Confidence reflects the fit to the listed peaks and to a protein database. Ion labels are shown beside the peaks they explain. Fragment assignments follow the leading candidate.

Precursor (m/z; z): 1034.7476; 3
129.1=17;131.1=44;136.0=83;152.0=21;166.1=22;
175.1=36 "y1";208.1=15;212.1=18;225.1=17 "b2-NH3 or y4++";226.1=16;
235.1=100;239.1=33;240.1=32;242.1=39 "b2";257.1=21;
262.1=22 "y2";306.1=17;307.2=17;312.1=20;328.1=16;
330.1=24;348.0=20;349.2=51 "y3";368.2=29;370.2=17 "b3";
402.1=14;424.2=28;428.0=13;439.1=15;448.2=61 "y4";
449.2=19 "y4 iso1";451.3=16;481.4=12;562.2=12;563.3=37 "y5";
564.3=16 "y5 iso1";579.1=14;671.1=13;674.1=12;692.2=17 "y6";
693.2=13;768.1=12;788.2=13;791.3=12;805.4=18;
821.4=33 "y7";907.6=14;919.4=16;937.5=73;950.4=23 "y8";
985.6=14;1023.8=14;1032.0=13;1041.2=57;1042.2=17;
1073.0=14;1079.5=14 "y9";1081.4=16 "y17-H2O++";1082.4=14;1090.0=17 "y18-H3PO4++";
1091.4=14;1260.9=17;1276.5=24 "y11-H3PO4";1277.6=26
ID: IQQQAGTVPHS[Phospho]QEEDS[Phospho]QEEEEDVSSR 0.80; IQQQAGT[Phospho]VPHSQEEDS[Phospho]QEEEEDVSSR 0.15
The site of the modification is ambiguous.
Neutral mass: 3101.221 Da

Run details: The sample is from Mus musculus. The instrument was Orbitrap Fusion Lumos. Fragment tolerance: 0.5 m/z.